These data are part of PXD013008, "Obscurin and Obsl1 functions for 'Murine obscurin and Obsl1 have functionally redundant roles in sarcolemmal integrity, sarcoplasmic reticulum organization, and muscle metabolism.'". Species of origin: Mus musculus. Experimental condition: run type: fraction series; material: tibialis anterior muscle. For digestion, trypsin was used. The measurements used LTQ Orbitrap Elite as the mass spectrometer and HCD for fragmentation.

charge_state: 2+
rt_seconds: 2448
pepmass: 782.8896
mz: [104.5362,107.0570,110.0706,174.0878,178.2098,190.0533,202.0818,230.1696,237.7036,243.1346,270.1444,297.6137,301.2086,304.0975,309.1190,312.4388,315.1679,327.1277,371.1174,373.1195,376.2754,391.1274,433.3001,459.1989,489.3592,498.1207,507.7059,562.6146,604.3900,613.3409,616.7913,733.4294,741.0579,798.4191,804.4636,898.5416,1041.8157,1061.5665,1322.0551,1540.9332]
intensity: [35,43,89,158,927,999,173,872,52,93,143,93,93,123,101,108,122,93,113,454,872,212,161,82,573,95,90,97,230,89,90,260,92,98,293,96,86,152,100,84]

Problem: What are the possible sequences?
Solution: [Acetyl]-M[Oxidation]NSLEQAEDLK[TMT6plex], 99%

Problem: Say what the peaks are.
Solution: 376.2754 y1; 489.3592 y2; 604.3900 y3; 733.4294 y4; 804.4636 y5; 1061.5665 y7; 190.0533 b1; 304.0975 b2; 391.1274 b3; 327.1277 b3-64; 373.1195 b3-18; 174.0878 int NS-28; 202.0818 int NS; 243.1346 int LE; 315.1679 int NSL; 230.1696 whole tag